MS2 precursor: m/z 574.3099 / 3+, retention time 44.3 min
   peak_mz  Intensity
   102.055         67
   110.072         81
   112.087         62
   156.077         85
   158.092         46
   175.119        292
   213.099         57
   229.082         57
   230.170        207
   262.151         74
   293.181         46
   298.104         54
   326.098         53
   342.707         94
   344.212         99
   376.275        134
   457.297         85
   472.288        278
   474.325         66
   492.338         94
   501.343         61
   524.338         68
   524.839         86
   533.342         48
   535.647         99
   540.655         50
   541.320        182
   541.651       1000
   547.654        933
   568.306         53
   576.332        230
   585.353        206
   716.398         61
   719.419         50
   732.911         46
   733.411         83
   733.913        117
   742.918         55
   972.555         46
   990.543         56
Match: [TMT6plex]-NLQPLMRS[Phospho]PISR, 0.99
Mods: a TMT 6/10/11-plex tag on the N-terminus and phosphorylation on S8
Chemical formula: C68[13C]4H127N21[15N]O22PS
Monoisotopic mass: 1719.9058 Da
Explained intensity: 47%
Bonds covered: 6 of 11
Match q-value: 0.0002
Observed mass: 1719.908 Da
Marked peaks:
m/z 541.651: precursor-H3PO4+++
m/z 175.119: y(1)+
m/z 472.288: y(4)+
m/z 576.332: b(8)-H3PO4++
m/z 230.170: tag ion
m/z 585.353: b(3)+
m/z 344.212: b(1)+
m/z 457.297: b(2)+
m/z 262.151: y(2)+
m/z 112.087: immonium R-NH3
m/z 568.306: precursor-H2O+++
m/z 158.092: y(1)-NH3+

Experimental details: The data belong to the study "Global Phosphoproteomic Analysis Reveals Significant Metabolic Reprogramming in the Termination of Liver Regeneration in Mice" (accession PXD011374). Origin (species): Mus musculus. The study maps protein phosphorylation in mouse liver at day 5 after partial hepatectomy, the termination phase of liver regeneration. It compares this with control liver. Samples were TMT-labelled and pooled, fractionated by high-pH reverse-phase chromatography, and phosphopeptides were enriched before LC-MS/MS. Experimental condition: material: liver; extract: phosphopeptides (IMAC enrichment). Proteins were subjected to digestion with trypsin. Spectra from Q Exactive Plus, fragmentation method HCD.